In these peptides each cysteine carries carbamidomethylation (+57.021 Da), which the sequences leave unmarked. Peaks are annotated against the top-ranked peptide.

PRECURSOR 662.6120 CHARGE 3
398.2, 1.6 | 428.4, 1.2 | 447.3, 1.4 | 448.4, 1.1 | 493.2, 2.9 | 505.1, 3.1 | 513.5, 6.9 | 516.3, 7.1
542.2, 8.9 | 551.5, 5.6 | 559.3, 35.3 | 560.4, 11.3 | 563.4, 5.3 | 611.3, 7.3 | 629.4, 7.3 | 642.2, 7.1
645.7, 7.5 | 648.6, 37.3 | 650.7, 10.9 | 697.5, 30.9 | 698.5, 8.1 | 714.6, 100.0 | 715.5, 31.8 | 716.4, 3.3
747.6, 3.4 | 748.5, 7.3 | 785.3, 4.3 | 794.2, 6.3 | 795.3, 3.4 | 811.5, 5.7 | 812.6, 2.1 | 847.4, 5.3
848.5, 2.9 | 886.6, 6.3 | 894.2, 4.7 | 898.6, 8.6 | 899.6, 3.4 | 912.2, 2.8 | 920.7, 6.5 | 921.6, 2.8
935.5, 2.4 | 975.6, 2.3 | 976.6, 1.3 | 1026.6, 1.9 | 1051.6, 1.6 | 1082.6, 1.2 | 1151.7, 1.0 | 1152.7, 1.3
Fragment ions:
| m/z | ion |
|---|---|
| 493.2 | y4 |
| 785.3 | y6 |
| 551.5 | y8++ |
| 714.6 | y11++ |
| 559.3 | b4 |
| 747.6 | b11++ |
| 542.2 | b4-NH3 or y8-H2O++ |
| 560.4 | b4 13C |
Candidates, best first:
1. (carb)-RPFDPNDRCYECGEK, 40%
2. something unlisted, 60%
Neutral mass: 1984.814 Da

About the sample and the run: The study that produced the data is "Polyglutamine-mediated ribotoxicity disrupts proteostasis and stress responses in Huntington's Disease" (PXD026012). The study's record names Homo sapiens and Mus musculus. Experimental condition: method: CID, ion trap MS/MS peak list (MaxQuant). The protease used was trypsin. Fragment m/z values are accurate only to about 0.5.